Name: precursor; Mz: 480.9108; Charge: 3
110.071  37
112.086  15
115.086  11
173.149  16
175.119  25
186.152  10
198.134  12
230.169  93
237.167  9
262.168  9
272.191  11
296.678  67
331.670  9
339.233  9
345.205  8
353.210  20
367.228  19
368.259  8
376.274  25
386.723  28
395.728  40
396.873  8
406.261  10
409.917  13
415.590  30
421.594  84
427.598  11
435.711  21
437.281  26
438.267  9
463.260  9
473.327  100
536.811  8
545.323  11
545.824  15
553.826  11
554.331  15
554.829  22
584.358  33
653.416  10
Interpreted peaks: 376.274 = y1 +K(tmt); 473.327 = y2 +P; 237.167 = y2++; 367.228 = b1 +(tmt)-H; 262.168 = b2++ +R; 653.416 = y4-H3PO4; 296.678 = b3-H3PO4++; 345.205 = b4-H3PO4++; 435.711 = b5-H3PO4++; 339.233 = a1; 110.071 = H immonium; 112.086 = R-NH3 immonium; 230.169 = cleaved tag
Ranking:
1. (tmt)-HRS(ph)PT(ph)PK(tmt) [0.99]
PTMs: a TMT 6/10/11-plex tag on the N-terminus, phosphorylation on S3, phosphorylation on T5 and a TMT 6/10/11-plex tag on K7
Molecular formula: C51[13C]8H101N15[15N]2O20P2
Bonds covered: 4 of 6
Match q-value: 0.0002
Taxon: Homo sapiens
Measured neutral mass: 1439.711 Da
Order not shown by the fragments: S3-T5

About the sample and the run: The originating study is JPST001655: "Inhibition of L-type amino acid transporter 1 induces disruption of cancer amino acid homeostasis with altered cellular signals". Taxon: Homo sapiens. Sample details: material: biliary tract cancer cells; strain: KKU-100; time: 15 min; extract: Fe(III)-IMAC phosphopeptide enrichment. Enzyme: trypsin. Which instrument? Q Exactive.